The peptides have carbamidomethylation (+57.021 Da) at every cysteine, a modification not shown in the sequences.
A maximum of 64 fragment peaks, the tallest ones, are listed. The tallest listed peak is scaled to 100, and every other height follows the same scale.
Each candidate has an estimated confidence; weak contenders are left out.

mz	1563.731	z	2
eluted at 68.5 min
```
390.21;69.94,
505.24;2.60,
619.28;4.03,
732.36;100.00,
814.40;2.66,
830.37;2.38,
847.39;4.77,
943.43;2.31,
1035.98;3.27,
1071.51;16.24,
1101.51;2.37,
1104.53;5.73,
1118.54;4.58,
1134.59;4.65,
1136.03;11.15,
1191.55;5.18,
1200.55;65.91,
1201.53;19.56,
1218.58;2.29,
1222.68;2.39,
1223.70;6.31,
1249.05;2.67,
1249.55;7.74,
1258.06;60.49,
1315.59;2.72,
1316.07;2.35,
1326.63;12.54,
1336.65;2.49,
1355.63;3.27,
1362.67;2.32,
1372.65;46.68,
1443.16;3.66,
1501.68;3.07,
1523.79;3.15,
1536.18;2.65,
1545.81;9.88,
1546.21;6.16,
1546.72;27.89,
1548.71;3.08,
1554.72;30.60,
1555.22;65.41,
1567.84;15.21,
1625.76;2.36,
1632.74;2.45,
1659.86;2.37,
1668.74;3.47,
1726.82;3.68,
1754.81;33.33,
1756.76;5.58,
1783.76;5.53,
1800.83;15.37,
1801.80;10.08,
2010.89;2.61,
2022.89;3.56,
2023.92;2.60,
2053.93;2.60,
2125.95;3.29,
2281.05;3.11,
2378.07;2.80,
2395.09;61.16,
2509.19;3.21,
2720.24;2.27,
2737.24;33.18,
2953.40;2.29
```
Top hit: LQAALDDEEAGGRPAMEPGNGSLDLGGDSAGR
Chance of being right: 0.99
Intensity explained: 83%; Bond coverage: 18 of 31; Protein match: Heterogeneous nuclear ribonucleoprotein U (HNRNPU, Q00839); Taxon: Homo sapiens; Measured neutral mass: 3125.447 Da
Peaks accounted for: {"y8": 732.36, "y4": 390.21, "y25²⁺": 1200.55, "precursor-NH3²⁺": 1555.22, "b24": 2395.09, "y26²⁺": 1258.06, "y15": 1372.65, "b17": 1754.81, "b28": 2737.24, "precursor-H2O²⁺": 1554.72, "y13-NH3": 1201.53, "y23²⁺": 1071.51, "y19": 1800.83, "b13": 1326.63, "y24²⁺": 1136.03, "y26-NH3²⁺": 1249.55, "y12": 1104.53, "y25-H2O²⁺": 1191.55, "y9": 847.39, "y7": 619.28, "a17": 1726.82, "y30²⁺": 1443.16, "b20": 2022.89, "y22²⁺": 1035.98, "y15-NH3": 1355.63, "y16": 1501.68, "b24-NH3": 2378.07, "y27²⁺": 1315.59, "y26-H2O²⁺": 1249.05, "y5": 505.24, "y22-NH3": 2053.93, "y17": 1632.74, "y9-NH3": 830.37, "b16": 1625.76, "y10-NH3": 943.43, "y13": 1218.58, "b28-NH3": 2720.24}

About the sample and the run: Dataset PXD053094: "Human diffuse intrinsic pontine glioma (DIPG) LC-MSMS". The sample was sourced from Homo sapiens. Sample conditions: material: anti-Flag immunoprecipitate from whole-cell lysate; extract: Flag affinity pull-down, SDS-PAGE gel bands. The proteins underwent trypsin digestion. The instrument was Q Exactive HF, and the fragmentation method was HCD.